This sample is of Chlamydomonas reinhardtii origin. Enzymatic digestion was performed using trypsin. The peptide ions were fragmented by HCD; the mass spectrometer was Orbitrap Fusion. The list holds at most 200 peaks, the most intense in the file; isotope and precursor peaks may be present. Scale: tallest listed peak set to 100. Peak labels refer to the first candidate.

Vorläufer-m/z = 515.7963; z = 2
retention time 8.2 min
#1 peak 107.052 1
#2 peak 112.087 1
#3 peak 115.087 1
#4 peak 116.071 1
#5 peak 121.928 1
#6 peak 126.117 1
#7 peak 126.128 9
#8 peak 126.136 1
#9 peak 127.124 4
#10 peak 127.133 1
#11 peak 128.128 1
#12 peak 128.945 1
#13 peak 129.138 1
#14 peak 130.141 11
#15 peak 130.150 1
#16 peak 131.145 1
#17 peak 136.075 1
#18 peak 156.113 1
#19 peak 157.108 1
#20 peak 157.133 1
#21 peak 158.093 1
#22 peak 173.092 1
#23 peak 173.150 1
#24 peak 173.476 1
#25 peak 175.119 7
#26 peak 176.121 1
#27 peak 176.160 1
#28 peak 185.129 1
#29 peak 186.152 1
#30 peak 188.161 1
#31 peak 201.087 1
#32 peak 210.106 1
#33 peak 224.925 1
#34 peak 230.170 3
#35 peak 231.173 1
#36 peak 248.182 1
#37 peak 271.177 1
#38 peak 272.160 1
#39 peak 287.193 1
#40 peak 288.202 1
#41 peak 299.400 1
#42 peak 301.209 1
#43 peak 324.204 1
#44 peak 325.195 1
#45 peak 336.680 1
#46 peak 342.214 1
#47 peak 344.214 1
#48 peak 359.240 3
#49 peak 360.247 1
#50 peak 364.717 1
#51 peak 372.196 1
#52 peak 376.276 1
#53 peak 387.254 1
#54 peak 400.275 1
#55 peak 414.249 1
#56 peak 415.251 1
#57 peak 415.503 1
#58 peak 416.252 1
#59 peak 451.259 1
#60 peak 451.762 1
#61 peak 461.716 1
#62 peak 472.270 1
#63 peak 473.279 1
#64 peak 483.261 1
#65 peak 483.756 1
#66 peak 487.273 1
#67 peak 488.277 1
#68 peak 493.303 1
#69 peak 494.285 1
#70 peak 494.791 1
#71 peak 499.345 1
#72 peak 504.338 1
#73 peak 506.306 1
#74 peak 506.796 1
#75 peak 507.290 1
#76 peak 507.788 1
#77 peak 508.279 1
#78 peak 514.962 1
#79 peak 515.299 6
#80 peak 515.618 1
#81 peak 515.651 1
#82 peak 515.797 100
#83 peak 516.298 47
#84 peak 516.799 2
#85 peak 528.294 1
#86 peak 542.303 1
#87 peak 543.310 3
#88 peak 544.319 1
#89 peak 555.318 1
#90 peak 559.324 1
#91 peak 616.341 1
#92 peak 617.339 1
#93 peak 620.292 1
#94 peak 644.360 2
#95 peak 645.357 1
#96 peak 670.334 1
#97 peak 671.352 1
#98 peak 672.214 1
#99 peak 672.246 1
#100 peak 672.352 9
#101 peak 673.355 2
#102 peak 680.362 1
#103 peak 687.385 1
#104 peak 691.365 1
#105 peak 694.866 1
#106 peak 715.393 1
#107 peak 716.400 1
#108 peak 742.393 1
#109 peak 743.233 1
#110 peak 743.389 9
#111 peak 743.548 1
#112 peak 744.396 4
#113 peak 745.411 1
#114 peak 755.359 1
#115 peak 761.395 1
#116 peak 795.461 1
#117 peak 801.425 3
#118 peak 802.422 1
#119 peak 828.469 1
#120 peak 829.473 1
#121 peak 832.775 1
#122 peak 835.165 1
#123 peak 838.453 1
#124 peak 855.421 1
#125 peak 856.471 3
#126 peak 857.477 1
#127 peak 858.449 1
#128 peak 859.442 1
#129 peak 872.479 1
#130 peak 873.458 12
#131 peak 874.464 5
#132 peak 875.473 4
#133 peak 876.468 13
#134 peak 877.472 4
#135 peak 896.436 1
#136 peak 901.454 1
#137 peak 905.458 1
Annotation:
immonium R-NH3: 112.087
reporter ion: 126.117
reporter ion: 126.128
reporter ion: 126.136
reporter ion: 127.124
reporter ion: 127.133
reporter ion: 128.128
reporter ion: 129.138
reporter ion: 130.141
reporter ion: 131.145
y1-H2O: 157.108
internal-AL-CO: 157.133
y1-NH3: 158.093
internal-AE-CO: 173.092
y1: 175.119
y1 isotope: 176.121
internal-AL: 185.129
internal-AE: 201.087
intact tag: 230.170
intact tag isotope: 231.173
y2-NH3: 271.177
b1: 287.193
y2: 288.202
y3-NH3: 342.214
b2: 344.214
y3: 359.240
y3 isotope: 360.247
a3: 387.254
b3: 415.251
b3 isotope: 416.252
b4: 472.270
y4: 488.277
precursor-H2O++: 506.796
precursor-NH3++: 507.290
precursor-NH3++ isotope: 507.788
precursor++: 515.797
precursor++ isotope: 516.298
precursor++ 2nd isotope: 516.799
y5-NH3: 542.303
b5: 543.310
y5: 559.324
y6: 616.341
y6 isotope: 617.339
a6: 644.360
b6: 672.352
b6 isotope: 673.355
y7: 687.385
a7: 715.393
a7 isotope: 716.400
b7: 743.389
b7 isotope: 744.396
b8-H2O: 838.453
b8: 856.471
b8 isotope: 857.477
Best candidate: (tmt)-GGAGAEALR
Confidence in the match: very high
Molecular formula: C40[13C]4H76N13[15N]O14
Error: +1.0 ppm
Intensity explained: 76%
Bond coverage: 8 of 8
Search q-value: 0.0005
Neutral mass: 1029.578 Da
Order taken from the database: none